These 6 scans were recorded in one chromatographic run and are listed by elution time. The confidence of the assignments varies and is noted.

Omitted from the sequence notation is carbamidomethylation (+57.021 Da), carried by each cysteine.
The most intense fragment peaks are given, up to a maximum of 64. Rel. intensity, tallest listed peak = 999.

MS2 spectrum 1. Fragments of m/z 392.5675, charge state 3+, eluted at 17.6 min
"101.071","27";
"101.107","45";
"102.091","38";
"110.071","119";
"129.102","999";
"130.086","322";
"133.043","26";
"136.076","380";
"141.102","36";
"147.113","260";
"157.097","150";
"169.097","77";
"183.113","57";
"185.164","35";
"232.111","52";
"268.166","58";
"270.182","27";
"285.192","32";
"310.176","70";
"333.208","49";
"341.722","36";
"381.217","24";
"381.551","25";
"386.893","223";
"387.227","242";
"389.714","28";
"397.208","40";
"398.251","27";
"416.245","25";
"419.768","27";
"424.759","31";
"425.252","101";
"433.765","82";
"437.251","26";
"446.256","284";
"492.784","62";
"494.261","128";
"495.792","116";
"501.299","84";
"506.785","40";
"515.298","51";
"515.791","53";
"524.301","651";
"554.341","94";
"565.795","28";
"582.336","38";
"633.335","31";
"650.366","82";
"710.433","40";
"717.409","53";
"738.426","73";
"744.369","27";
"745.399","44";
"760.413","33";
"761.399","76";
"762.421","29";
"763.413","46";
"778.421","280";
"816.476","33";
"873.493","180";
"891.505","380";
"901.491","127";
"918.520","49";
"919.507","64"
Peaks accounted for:
101.071: immonium Q
101.107: a1
129.102: y1-H2O
130.086: y1-NH3
136.076: immonium Y
147.113: y1
157.097: internal GV
169.097: b2-NH3
268.166: b3-NH3
270.182: internal GVL
285.192: b3
310.176: y2
333.208: b6-NH3++
341.722: b6++
386.893: precursor-NH3+++
387.227: precursor-NH3+++ iso1
389.714: y6++
397.208: y3
398.251: internal LQR
424.759: b8-H2O++
425.252: b8-NH3++
433.765: b8++
437.251: y7-H2O++
446.256: y7++
494.261: y4
495.792: y8++
506.785: b9-NH3++
515.298: b9++
515.791: y9-NH3++
524.301: y9++
633.335: y5-NH3
650.366: y5
760.413: y6-H2O
761.399: y6-NH3
778.421: y6
873.493: y7-H2O
891.505: y7
Putative IDs:
1) KGVLQRPSYK (0.99)
Termini: one end was not made by the enzyme

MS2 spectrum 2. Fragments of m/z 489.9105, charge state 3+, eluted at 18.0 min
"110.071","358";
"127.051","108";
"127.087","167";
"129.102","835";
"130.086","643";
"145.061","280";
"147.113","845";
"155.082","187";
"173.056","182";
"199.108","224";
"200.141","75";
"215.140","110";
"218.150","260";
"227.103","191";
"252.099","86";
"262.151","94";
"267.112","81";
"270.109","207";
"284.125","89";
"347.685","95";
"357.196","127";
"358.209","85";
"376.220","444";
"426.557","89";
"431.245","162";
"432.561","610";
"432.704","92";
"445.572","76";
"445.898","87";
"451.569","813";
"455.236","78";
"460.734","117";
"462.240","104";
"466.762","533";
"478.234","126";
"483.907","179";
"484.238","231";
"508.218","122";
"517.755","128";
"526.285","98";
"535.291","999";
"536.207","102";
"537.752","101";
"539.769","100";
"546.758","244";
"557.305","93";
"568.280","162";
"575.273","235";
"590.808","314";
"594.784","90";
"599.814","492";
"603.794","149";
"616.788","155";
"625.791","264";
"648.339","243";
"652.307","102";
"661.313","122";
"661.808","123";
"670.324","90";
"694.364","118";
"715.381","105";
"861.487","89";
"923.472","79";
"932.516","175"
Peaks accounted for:
110.071: immonium H
127.087: internal GP-CO
129.102: y1-H2O
130.086: y1-NH3
145.061: a2
147.113: y1
155.082: internal GP
173.056: b2
199.108: internal PE-CO
200.141: y2-H2O
218.150: y2
227.103: internal PE
252.099: b3-H2O
267.112: internal EH
270.109: b3
284.125: internal GPE
358.209: y4-H2O
376.220: y4
431.245: y8++
432.561: y12+++
432.704: b8++
451.569: y13+++
466.762: y9++
483.907: precursor-H2O+++
484.238: precursor-NH3+++
508.218: a5
526.285: y10-H2O++
535.291: y10++
536.207: b5
537.752: b10-H2O++
546.758: b10++
575.273: b11++
590.808: y11-H2O++
599.814: y11++
616.788: b12-H2O++
625.791: b12++
648.339: y12++
652.307: b13-H2O++
661.313: b13++
861.487: y8
932.516: y9
Putative IDs:
1) DGPEHATRLN[Deamidated]GTAK (0.98)

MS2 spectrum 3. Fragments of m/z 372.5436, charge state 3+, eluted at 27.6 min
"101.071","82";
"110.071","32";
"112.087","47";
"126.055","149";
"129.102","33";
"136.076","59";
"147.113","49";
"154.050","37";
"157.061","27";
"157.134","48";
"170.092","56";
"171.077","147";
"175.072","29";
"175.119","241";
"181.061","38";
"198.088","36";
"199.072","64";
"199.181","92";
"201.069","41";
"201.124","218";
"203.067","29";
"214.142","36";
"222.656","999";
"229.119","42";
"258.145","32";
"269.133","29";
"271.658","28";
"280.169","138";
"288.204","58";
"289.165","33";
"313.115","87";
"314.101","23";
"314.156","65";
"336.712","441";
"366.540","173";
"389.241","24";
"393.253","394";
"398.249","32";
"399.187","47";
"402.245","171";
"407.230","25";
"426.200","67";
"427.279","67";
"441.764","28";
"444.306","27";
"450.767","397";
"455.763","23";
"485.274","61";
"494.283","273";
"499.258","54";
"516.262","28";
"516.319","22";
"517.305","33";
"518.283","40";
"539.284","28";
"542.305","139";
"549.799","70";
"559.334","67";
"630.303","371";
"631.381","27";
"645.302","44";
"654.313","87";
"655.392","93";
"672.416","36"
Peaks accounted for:
101.071: a1
112.087: immonium R-NH3
175.072: internal SD-CO
175.119: y1
198.088: b2-H2O
199.072: b2-NH3
201.124: internal DI-CO
203.067: internal SD
214.142: y3-NH3++
222.656: y3++
229.119: internal DI
271.658: y4-NH3++
280.169: y4++
313.115: b3-H2O
314.101: b3-NH3
336.712: y5++
366.540: precursor-H2O+++
393.253: y6++
426.200: b4-H2O
427.279: y3-NH3
441.764: y7-H2O++
444.306: y3
450.767: y7++
485.274: y8-H2O++
494.283: y8++
539.284: b5-H2O
542.305: y4-NH3
559.334: y4
654.313: b6-H2O
655.392: y5-NH3
672.416: y5
Putative IDs:
1) QSDIIDLRR (0.99)
Termini: one end was not made by the enzyme

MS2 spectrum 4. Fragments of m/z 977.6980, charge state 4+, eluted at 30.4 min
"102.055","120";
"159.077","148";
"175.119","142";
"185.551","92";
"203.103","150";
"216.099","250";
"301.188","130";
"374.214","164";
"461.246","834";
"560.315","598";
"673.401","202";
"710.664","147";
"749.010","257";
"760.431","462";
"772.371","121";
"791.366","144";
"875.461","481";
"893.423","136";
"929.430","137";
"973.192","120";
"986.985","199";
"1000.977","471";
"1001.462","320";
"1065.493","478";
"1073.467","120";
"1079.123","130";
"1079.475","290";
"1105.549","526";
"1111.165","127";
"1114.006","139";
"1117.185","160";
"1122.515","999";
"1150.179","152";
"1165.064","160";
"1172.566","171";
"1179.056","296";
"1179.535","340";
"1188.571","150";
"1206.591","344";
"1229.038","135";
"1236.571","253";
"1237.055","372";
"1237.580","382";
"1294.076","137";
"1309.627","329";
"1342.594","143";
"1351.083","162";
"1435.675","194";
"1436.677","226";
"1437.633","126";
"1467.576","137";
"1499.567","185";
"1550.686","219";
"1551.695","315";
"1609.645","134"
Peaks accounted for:
102.055: immonium E
159.077: b2
175.119: y1
216.099: b3
374.214: y3
461.246: y4
560.315: y5
673.401: y6
710.664: b22+++
760.431: y7
772.371: b15++
875.461: y8
893.423: b19++
973.192: precursor-NH3++++
1000.977: b21++
1065.493: b22++
1105.549: y10
1114.006: b23-NH3++
1122.515: b23++
1172.566: b12
1179.056: b24++
1188.571: y11-H2O
1206.591: y11
1236.571: b25++
1309.627: b13
1342.594: b27-NH3++
1351.083: b27++
1435.675: y13
1436.677: y13 iso1
1550.686: y14
1551.695: y14 iso1
Putative IDs:
1) TGGIGDSRPPSFHPHAGGGSQENLDNDTETDSLVSAQR via the M+1 peak (0.45)
2) TGGIGDSRPPSFHPHAGGGSQENLDN[Deamidated]DTETDSLVSAQR (0.35)
3) none of these (0.20)
The extra dalton could be deamidation or an isotope peak.

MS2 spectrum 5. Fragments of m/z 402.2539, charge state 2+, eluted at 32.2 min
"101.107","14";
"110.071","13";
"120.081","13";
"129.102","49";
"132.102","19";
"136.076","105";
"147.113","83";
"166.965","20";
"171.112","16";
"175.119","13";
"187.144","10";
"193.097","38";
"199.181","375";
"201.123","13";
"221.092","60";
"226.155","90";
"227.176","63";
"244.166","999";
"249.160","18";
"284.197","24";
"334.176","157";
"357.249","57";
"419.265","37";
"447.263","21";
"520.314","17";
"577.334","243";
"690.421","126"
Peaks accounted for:
101.107: immonium K
129.102: y1-H2O
136.076: immonium Y
147.113: y1
171.112: internal LG
193.097: internal GY-CO
199.181: a2
221.092: internal GY
226.155: y2-H2O
227.176: b2
244.166: y2
284.197: b3
334.176: internal LGY
357.249: y3
419.265: a4
447.263: b4
520.314: y4
577.334: y5
690.421: y6
Putative IDs:
1) LLGYIPK (0.99)
Termini: one end was not made by the enzyme

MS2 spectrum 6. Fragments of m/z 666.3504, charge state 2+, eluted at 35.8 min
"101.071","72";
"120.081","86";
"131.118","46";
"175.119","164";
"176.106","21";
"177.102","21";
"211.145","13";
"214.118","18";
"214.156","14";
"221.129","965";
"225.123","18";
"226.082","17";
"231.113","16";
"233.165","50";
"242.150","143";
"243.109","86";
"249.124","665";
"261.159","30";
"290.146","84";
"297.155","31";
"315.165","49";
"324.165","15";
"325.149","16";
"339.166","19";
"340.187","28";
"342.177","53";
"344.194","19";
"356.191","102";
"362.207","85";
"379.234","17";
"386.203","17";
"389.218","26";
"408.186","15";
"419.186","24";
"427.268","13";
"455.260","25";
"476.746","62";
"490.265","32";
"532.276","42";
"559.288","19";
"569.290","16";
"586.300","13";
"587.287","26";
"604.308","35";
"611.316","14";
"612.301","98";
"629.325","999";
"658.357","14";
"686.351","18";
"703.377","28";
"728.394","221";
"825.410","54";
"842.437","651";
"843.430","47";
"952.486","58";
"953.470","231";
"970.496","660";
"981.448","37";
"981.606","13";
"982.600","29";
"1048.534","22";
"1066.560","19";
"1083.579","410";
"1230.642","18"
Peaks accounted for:
101.071: immonium Q
120.081: immonium F
175.119: y1
211.145: internal PL
214.118: internal NV
214.156: internal IQ-CO
221.129: a2
231.113: b2-H2O
233.165: internal FI-CO
242.150: internal IQ
243.109: internal QN
249.124: b2
261.159: internal FI
290.146: y2
315.165: y5++
340.187: internal PLE
342.177: internal QNV
344.194: b3-H2O
356.191: y6-NH3++
362.207: b3
389.218: internal FIQ
419.186: y3
455.260: internal IQNV
476.746: y8-H2O++
490.265: b4
532.276: y4
586.300: b5-H2O
587.287: b5-NH3
604.308: b5
611.316: y5-H2O
612.301: y5-NH3
629.325: y5
686.351: b6-NH3
703.377: b6
728.394: y6
825.410: y7-NH3
842.437: y7
952.486: y8-H2O
953.470: y8-NH3
970.496: y8
1066.560: y9-NH3
1083.579: y9
1230.642: y10
Putative IDs:
1) TFIQNVPLEDR (0.99)
Termini: one end was not made by the enzyme

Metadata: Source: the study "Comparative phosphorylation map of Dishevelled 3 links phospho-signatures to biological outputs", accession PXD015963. The sample was sourced from Homo sapiens. FLAG-DVL3 immunoprecipitation, SDS-PAGE band excision, trypsin then chymotrypsin in-gel digestion; 1/10 analysed directly, 9/10 TiO2 phosphopeptide enriched; nanoLC C18 65 min gradient, Orbitrap Elite top10 DDA with HCD. Sample details: strain: HEK293T; material: cells, anti-FLAG immunoprecipitate (DVL3 gel band); genotype: FLAG-DVL3 overexpression; treatment: Aurora A co-expression; extract: unenriched digest. Cleaved with trypsin. Setup: LTQ Orbitrap Elite, HCD.